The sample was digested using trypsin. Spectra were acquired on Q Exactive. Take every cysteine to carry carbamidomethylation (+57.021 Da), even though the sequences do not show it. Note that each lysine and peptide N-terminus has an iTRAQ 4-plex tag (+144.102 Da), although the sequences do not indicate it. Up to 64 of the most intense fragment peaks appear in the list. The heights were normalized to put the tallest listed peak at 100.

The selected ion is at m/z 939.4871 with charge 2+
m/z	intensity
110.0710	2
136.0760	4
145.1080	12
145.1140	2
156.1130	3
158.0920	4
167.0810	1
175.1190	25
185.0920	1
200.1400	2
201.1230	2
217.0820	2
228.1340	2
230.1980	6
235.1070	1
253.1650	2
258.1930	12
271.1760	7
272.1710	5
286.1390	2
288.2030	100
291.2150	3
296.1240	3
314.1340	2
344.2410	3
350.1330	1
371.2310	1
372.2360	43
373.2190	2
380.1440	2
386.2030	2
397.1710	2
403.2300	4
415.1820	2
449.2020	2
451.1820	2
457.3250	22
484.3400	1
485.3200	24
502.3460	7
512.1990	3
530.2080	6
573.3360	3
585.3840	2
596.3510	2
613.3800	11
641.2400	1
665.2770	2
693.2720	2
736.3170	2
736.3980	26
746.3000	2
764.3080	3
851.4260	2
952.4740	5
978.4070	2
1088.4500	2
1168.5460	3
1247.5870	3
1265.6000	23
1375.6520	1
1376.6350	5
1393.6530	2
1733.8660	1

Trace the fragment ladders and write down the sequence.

Taking the precursor at m/z 939.4871 with its charge of 2+, we get a neutral mass of 1876.960 Da.

y-ion ladder, read starting at the C-terminus, from H2O plus a proton (19.018):
y1 175.1190: +156.1012 = R
y2 288.2030: +113.0840 = L/I
y3 403.2300: +115.0270 = D
y5 573.3360: +170.1060 = possibly A + V, or G + L/I
y6 736.3980: +163.0620 = Y
y7 851.4260: +115.0280 = D
y8 952.4740: +101.0480 = T
y10 1168.5460: +216.0720 = possibly D + T, or E + S
y11 1265.6000: +97.0540 = P
y12 1393.6530: +128.0530 = Q
From the final y ion to the whole peptide (MH+): 484.31 = a gap, left open

b series read N-terminus first; origin at a proton (1.007):
b1 258.1930: +257.1857 = L/I with the terminal +144.10
b2 372.2360: +114.0430 = N
b3 485.3200: +113.0840 = L/I
b4 613.3800: +128.0600 = Q

From these steps alone: LNLQP<gap 216.0720>TDY<gap 170.1060>DLR. L stands for leucine or isoleucine, which have the same mass.

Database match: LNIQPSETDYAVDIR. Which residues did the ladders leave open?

The gap of 216.0720 is SE, calculated 216.075.
The gap of 170.1060 is AV, calculated 170.106.
Whole peptide: calculated 1876.965 Da, measured 1876.960.

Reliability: 0.99
Annotated peaks: y1 = 175.1190, y2 = 288.2030, y3 = 403.2300, y5 = 573.3360, y6 = 736.3980, y7 = 851.4260, y8 = 952.4740, y10 = 1168.5460, y11 = 1265.6000, y12 = 1393.6530, b1 = 258.1930, b2 = 372.2360, b3 = 485.3200, b4 = 613.3800, y1-NH3 = 158.0920, y2-NH3 = 271.1760, y3-NH3 = 386.2030, y11-H2O = 1247.5870, y12-H2O = 1375.6520, y12-NH3 = 1376.6350, b4-NH3 = 596.3510, a1 = 230.1980, a2 = 344.2410, a3 = 457.3250, a4 = 585.3840, int PS-H2O = 167.0810, int PS = 185.0920, int NI-CO = 200.1400, int SE = 217.0820, int NI = 228.1340, int YA = 235.1070, int AVD = 286.1390, int PSE-H2O = 296.1240, int PSE = 314.1340, int DYA = 350.1330, int TDY = 380.1440, int PSET = 415.1820, int DYAV = 449.2020, int TDYA = 451.1820, int PSETD = 530.2080, int PSETDY = 693.2720, immonium Y = 136.0760, tag ion = 145.1080